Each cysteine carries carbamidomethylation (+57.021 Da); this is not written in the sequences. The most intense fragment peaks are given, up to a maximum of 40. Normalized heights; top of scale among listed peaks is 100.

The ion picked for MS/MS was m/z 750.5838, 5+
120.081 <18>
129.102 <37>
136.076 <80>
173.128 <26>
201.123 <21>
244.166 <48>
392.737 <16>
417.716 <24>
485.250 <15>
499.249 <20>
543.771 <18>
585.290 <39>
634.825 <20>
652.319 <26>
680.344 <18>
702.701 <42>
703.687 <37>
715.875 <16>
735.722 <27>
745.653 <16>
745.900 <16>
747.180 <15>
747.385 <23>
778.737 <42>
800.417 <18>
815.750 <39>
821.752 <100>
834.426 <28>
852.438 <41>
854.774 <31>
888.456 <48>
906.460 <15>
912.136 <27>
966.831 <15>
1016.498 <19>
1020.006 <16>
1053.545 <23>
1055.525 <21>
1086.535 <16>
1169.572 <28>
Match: SRGFGFVTYATVEEVDAAM[Oxidation]NARPHKVDGRVVEPK, probability 0.90
Modifications: oxidation on M19; Elemental formula: C164H258N48O51S; Precursor error: +0.9 ppm; Order not fixed by the main ion series: S1-F6, V7-T8, D16-D27, G28-E32, P33-K34
What each peak is:
244.17: y2 +PK
392.74: y7++
1053.55: y19++
702.70: y19+++
735.72: y20+++ +V
778.74: y21+++ +E
821.75: y22+++ +E
854.77: y23+++ +V
888.46: y24+++ +T
912.14: y25+++ +A
652.32: b6
852.44: b8 +VT
1086.54: b10 +YA
543.77: b10++
129.10: y1-H2O
834.43: b8-H2O
417.72: b8-H2O++
499.25: b9-H2O++
1169.57: b11-H2O
585.29: b11-H2O++
634.83: b12-H2O++
747.18: parent-NH3^5
173.13: internal VT-CO
201.12: internal VT
120.08: imm. F
136.08: imm. Y
747.39: parent-NH3^5 M+1

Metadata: Species sampled: Homo sapiens. Sample details: strain: K562; material: nuclear fraction; extract: total protein; method: nanoLC-MS/MS Q Exactive Plus, data-dependent; fraction: unfractionated. Protease: trypsin. Ions fragmented via HCD.